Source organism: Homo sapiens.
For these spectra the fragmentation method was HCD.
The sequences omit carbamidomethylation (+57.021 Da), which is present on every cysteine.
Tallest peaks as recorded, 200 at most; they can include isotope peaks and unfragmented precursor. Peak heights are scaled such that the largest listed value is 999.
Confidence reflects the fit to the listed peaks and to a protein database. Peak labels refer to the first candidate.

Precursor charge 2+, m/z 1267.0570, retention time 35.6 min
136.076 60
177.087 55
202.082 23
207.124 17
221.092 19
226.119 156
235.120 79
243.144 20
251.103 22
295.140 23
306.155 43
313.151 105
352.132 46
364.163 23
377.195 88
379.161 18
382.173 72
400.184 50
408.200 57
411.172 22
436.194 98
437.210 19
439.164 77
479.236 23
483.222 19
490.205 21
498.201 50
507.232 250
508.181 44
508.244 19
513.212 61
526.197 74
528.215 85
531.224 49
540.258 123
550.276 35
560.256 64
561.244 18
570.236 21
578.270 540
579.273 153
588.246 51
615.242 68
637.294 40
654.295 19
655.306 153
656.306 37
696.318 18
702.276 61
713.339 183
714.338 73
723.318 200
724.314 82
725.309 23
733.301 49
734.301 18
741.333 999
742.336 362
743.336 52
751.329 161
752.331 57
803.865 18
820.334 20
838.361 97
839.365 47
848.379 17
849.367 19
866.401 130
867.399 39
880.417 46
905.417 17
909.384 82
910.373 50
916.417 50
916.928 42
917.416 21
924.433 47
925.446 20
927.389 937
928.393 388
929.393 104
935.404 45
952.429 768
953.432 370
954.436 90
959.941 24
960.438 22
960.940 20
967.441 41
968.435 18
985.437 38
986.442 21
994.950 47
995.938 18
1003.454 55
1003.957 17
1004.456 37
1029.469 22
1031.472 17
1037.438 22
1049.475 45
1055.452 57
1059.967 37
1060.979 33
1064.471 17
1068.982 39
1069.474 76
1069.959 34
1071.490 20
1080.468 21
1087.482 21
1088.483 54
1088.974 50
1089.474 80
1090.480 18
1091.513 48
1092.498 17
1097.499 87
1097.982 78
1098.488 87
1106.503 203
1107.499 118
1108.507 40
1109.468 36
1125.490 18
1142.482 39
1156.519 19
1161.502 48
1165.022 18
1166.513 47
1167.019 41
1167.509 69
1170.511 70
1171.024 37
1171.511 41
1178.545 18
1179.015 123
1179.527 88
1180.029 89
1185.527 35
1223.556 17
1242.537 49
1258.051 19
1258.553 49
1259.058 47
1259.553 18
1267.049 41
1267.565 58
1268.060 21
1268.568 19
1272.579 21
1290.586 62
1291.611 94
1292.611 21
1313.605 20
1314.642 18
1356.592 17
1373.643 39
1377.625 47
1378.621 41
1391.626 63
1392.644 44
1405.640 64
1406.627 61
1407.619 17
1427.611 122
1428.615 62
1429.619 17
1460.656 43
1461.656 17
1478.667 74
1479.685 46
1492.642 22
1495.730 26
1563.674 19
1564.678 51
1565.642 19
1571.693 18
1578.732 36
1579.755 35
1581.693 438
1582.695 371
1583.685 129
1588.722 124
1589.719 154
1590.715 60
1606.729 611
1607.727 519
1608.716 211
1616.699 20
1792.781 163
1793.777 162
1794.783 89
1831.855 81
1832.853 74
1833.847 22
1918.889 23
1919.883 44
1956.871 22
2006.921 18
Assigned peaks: y2 +SA = 177.09, y5 +MGY = 528.22, y6 +S = 615.24, y7 +S = 702.28, y9 +PQ = 927.39, y10 +Q = 1055.45, y11 +S = 1142.48, y14 +PST = 1427.61, y16 +PG = 1581.69, y18 +PN = 1792.78, y23^2+ = 1166.51, y24^2+ +N = 1223.56, b2 +SN = 202.08, b4 +PH = 436.19, b5 +A = 507.23, b6 +A = 578.27, b7 +Y = 741.33, b9 +PN = 952.43, b10 +P = 1049.48, b11 +G = 1106.50, b13 +PS = 1290.59, b14 +T = 1391.63, b14^2+ = 696.32, b15 +S = 1478.67, b16 +Q = 1606.73, b16^2+ = 803.87, b18 +PQ = 1831.86, b18^2+ = 916.42, b19 +S = 1918.89, b19^2+ = 959.94, b20^2+ +S = 1003.45, b21^2+ +M = 1068.98, b22^2+ +G = 1097.50, b23^2+ +Y = 1179.02, y4-18 = 379.16, y9-18 = 909.38, y9-17 = 910.37, y10-18 = 1037.44, y16-18 = 1563.67, y16-17 = 1564.68, y22-17^2+ = 1109.47, b5-17 = 490.21, b6-18 = 560.26, b6-17 = 561.24, b7-18 = 723.32, b9-17 = 935.40, b10-18 = 1031.47, b11-18 = 1088.48, b11-17 = 1089.47, b13-18 = 1272.58, b15-18 = 1460.66, b16-18 = 1588.72, b16-17 = 1589.72, b20-17^2+ = 994.95, b21-18^2+ = 1059.97, b23-17^2+ = 1170.51, a4 = 408.20, a5 = 479.24, a6 = 550.28, a7 = 713.34, a9 = 924.43, a16 = 1578.73, precursor-18^2+ = 1258.05, precursor-17^2+ = 1258.55, internal PH-28 = 207.12, internal GY = 221.09, internal QP = 226.12, internal PH = 235.12, internal YS = 251.10, internal SQP-18 = 295.14, internal PHA = 306.16, internal SQP = 313.15, internal MGY = 352.13, internal PHAA = 377.20, internal PQSS = 400.18, internal SMGY = 439.16, internal PQSSM = 531.22, internal PHAAY = 540.26, internal PQSSMG = 588.25, imm(Y) = 136.08, b6 13C = 579.27, a7 13C = 714.34, b7 13C = 742.34, b7 13C2 = 743.34, y9 13C = 928.39, y9 13C2 = 929.39, b9 13C = 953.43, b9 13C2 = 954.44, b19^2+ 13C = 960.44, b19^2+ 13C2 = 960.94, b20^2+ 13C = 1003.96, b20^2+ 13C2 = 1004.46, b21^2+ 13C = 1069.47, b11-17 13C = 1090.48, b11 13C = 1107.50, b11 13C2 = 1108.51, y23^2+ 13C = 1167.02, precursor-17^2+ 13C = 1259.06, precursor-17^2+ 13C2 = 1259.55, y14 13C = 1428.62, y14 13C2 = 1429.62, b15-18 13C = 1461.66, y16 13C = 1582.70, y16 13C2 = 1583.69, b16-17 13C = 1590.72, b16 13C = 1607.73, b16 13C2 = 1608.72, y18 13C = 1793.78, y18 13C2 = 1794.78, b18 13C = 1832.85, b18 13C2 = 1833.85, b19 13C = 1919.88
Potential peptides:
  SNPHAAYPNPGPSTSQPQSSMGYSA [near certain]
Modified residues: none
Chemical formula: C107H157N31O39S
Theoretical neutral mass: 2532.0976 Da
Mass error: +0.7 ppm
Share of listed intensity explained: 78%
Species: Homo sapiens
Neutral mass: 2532.099 Da